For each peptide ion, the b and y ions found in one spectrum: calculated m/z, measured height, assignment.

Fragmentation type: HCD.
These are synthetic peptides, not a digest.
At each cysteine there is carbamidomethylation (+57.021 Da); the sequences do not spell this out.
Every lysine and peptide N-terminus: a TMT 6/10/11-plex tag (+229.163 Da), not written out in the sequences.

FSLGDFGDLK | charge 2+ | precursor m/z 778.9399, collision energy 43
376.28, 69.0 y1 | 377.24, 54.0 b1 | 464.27, 68.0 b2 | 489.36, 100.0 y2 | 577.35, 20.0 b3 | 634.38, 11.0 b4 | 661.41, 14.0 y4 | 749.40, 74.0 b5 | 808.48, 29.0 y5 | 896.47, 6.0 b6
980.53, 16.0 y7 | 1068.52, 38.0 b8 | 1180.64, 8.0 y9

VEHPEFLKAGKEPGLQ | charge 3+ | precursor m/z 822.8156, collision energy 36
147.08, 16.0 y1 | 260.16, 4.0 y2 | 298.17, 2.0 b3^2 | 317.18, 4.0 y3 | 329.24, 49.0 b1 | 411.22, 15.0 b5^2 | 414.23, 38.0 y4 | 458.28, 100.0 b2 | 484.76, 7.0 b6^2 | 543.28, 2.0 y5
595.34, 85.0 b3 | 692.39, 3.0 b4 | 693.43, 10.0 y9^2 | 719.93, 25.0 b8^2 | 749.97, 7.0 y10^2 | 755.45, 9.0 b9^2 | 783.96, 5.0 b10^2 | 821.44, 12.0 b5 | 888.03, 5.0 y12^2 | 900.54, 5.0 y6
936.55, 59.0 y13^2 | 957.56, 18.0 y7 | 962.58, 4.0 b11^2 | 968.50, 7.0 b6 | 1005.08, 13.0 y14^2 | 1027.11, 10.0 b12^2 | 1028.59, 16.0 y8 | 1069.60, 13.0 y15^2 | 1081.59, 9.0 b7 | 1104.14, 2.0 b14^2
1385.85, 4.0 y9 | 1438.85, 3.0 b8 | 1646.00, 2.0 y11

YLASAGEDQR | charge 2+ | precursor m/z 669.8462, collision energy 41
175.12, 24.0 y1 | 303.18, 100.0 y2 | 393.23, 34.0 b1 | 418.20, 4.0 y3 | 506.32, 22.0 b2 | 577.35, 17.0 b3 | 604.27, 3.0 y5 | 664.39, 16.0 b4 | 675.31, 2.0 y6 | 735.42, 7.0 b5
762.34, 4.0 y7 | 792.45, 8.0 b6 | 833.37, 8.0 y8 | 921.49, 5.0 b7 | 946.46, 8.0 y9 | 1036.51, 9.0 b8

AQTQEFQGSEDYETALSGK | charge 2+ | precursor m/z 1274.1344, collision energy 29
301.21, 34.0 b1 | 376.28, 30.0 y1 | 429.27, 45.0 b2 | 433.30, 59.0 y2 | 520.33, 100.0 y3 | 530.31, 31.0 b3 | 633.41, 51.0 y4 | 658.37, 45.0 b4 | 704.45, 37.0 y5 | 787.41, 85.0 b5
805.50, 55.0 y6 | 934.48, 67.0 b6 | 1062.54, 73.0 b7 | 1097.60, 94.0 y8 | 1119.56, 23.0 b8 | 1206.60, 16.0 b9 | 1212.63, 28.0 y9 | 1335.64, 20.0 b10 | 1341.67, 19.0 y10 | 1428.71, 18.0 y11
1450.66, 67.0 b11 | 1485.73, 60.0 y12 | 1613.79, 21.0 y13 | 1742.77, 20.0 b13 | 1760.85, 27.0 y14 | 1843.82, 8.0 b14 | 1889.90, 9.0 y15 | 1914.86, 8.0 b15

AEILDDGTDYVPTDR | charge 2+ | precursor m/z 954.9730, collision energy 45
175.12, 78.0 y1 | 290.15, 7.0 y2 | 301.21, 45.0 b1 | 391.19, 2.0 y3 | 430.25, 100.0 b2 | 488.25, 31.0 y4 | 543.33, 32.0 b3 | 587.31, 6.0 y5 | 656.42, 12.0 b4 | 750.38, 28.0 y6
771.45, 14.0 b5 | 865.41, 2.0 y7 | 886.47, 11.0 b6 | 943.49, 3.0 b7 | 1023.47, 8.0 y9 | 1138.50, 3.0 y10 | 1159.57, 8.0 b9

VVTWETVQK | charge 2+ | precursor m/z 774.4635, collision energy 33
329.24, 100.0 b1 | 376.28, 44.0 y1 | 428.31, 69.0 b2 | 504.33, 48.0 y2 | 529.35, 45.0 b3 | 603.40, 20.0 y3 | 704.45, 38.0 y4 | 715.43, 16.0 b4 | 833.49, 31.0 y5 | 844.48, 29.0 b5
945.52, 16.0 b6 | 1019.57, 25.0 y6 | 1044.59, 11.0 b7 | 1120.62, 33.0 y7 | 1172.65, 9.0 b8 | 1219.69, 31.0 y8

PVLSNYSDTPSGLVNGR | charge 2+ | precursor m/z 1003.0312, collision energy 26
175.12, 10.0 y1 | 232.14, 15.0 y2 | 346.18, 6.0 y3 | 426.29, 42.0 b2 | 445.25, 6.0 y4 | 539.38, 42.0 b3 | 626.41, 15.0 b4 | 740.45, 10.0 b5 | 799.44, 22.0 y8 | 900.49, 100.0 y9
903.51, 14.0 b6 | 990.55, 5.0 b7 | 1015.52, 5.0 y10 | 1102.55, 10.0 y11 | 1105.57, 70.0 b8 | 1206.62, 16.0 b9 | 1265.61, 5.0 y12 | 1466.69, 7.0 y14

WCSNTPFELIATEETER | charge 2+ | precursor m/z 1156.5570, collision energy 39
175.12, 92.0 y1 | 304.16, 13.0 y2 | 405.21, 53.0 y3 | 416.25, 100.0 b1 | 534.25, 48.0 y4 | 576.28, 62.0 b2 | 663.31, 51.0 b3 | 764.34, 28.0 y6 | 777.36, 88.0 b4 | 835.38, 58.0 y7
878.40, 98.0 b5 | 948.46, 26.0 y8 | 1061.55, 40.0 y9 | 1122.52, 11.0 b7 | 1190.59, 9.0 y10 | 1251.57, 46.0 b8 | 1337.66, 12.0 y11 | 1364.65, 25.0 b9 | 1434.71, 68.0 y12 | 1477.73, 9.0 b10
1535.76, 7.0 y13 | 1548.77, 6.0 b11 | 1649.80, 6.0 y14

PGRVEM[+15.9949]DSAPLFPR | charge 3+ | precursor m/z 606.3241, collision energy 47
175.12, 100.0 y1 | 210.12, 5.7 y3^2 | 270.68, 52.9 b3^2 | 272.17, 84.3 y2 | 315.19, 5.7 y5^2 | 320.21, 7.1 b4^2 | 384.24, 32.9 b2 | 384.73, 32.9 b5^2 | 394.23, 4.3 y7^2 | 419.24, 34.3 y3
515.76, 24.3 b7^2 | 532.32, 30.0 y4 | 559.28, 18.6 b8^2 | 594.80, 11.4 b9^2 | 629.38, 71.4 y5 | 700.41, 17.1 y6 | 768.46, 4.3 b5 | 787.45, 51.4 y7 | 902.47, 12.9 y8